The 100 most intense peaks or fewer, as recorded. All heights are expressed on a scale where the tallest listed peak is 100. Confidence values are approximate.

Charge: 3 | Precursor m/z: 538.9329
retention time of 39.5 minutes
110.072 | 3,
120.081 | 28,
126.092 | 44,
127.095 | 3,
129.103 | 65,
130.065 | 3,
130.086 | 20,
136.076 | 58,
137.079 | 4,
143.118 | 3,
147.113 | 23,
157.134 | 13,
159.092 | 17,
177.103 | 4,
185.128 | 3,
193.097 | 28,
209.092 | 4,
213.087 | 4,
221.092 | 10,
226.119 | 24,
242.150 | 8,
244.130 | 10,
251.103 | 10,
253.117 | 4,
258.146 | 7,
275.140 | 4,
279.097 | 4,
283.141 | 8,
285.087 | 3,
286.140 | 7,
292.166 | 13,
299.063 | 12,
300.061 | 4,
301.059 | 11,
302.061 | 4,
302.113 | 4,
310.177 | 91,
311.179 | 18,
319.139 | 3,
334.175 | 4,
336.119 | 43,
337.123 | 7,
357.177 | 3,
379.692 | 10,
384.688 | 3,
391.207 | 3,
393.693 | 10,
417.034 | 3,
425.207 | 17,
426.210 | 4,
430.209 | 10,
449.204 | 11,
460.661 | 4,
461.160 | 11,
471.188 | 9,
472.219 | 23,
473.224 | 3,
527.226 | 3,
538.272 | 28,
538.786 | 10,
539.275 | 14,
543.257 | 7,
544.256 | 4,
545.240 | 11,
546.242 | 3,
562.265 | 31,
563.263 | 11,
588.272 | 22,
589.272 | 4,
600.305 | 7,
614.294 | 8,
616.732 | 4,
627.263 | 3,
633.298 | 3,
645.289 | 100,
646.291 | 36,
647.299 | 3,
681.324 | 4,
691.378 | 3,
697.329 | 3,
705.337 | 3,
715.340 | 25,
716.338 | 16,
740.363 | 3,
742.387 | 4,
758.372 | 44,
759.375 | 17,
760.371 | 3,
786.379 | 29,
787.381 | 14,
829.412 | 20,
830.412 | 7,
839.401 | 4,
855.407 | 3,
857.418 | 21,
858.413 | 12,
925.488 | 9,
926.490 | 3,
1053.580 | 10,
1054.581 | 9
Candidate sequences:
* DKWDK(+42.01)AALGYDYK | fairly high
* (+42.01)-DKWDKAALGYDYK | very low
Modifications: acetylation on K5
Molecular formula: C75H107N17O23
Mass error: +2.7 ppm
Backbone bonds with an ion: 11 of 12
From protein: Hematopoietic lineage cell-specific protein (HCLS1, P14317)
Species: Homo sapiens
Order taken from the database: D1-K2
Fragment assignments for the leading candidate:
- y5, 645.289
- y2, 310.177
- y1-18, 129.103
- immonium Y, 136.076
- immonium K(ac)-17, 126.092
- y6, 758.372
- internal GYD, 336.119
- y5 iso1, 646.291
- b6, 786.379
- internal GY-28, 193.097
- b5, 715.340
- b2-18, 226.119
- y1, 147.113
- internal WDK(+42.01), 472.219
- y4, 588.272
- b7, 857.418
- y7, 829.412
- y1-17, 130.086
- y2 iso1, 311.179
- y3, 425.207
- immonium W, 159.092
- y6 iso1, 759.375
- b5 iso1, 716.338
- b6 iso1, 787.381
- internal AL-28, 157.134
- y2-18, 292.166
- b4, 545.240
- internal LGYD, 449.204
- internal GY, 221.092
- y6^2, 379.692
- b2, 244.130
- b6^2, 393.693
- internal YD-28, 251.103
- b3, 430.209
- internal K(+42.01)A, 242.150
- y7 iso1, 830.412
- internal DK(+42.01)-28, 258.146
- internal DK(+42.01), 286.140
- internal WDK(+42.01)A, 543.257
- internal GYD iso1, 337.123
- internal YD, 279.097
- y3 iso1, 426.210
- b7-18, 839.401
- y4 iso1, 589.272
- internal LGY, 334.175
- internal WD, 302.113
- internal WDK(+42.01)A iso1, 544.256
- immonium Y iso1, 137.079
- y5 iso2, 647.299
- immonium K(ac), 143.118
- b4 iso1, 546.242
- internal AL, 185.128
- b5-18, 697.329
- internal DK(+42.01)A, 357.177
- b6-18^2, 384.688
- b4-18, 527.226
- internal WDK(+42.01) iso1, 473.224
- immonium K(ac)-17 iso1, 127.095
- y6-18, 740.363

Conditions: The sample comes from Homo sapiens. Enzyme: trypsin. These are HCD spectra.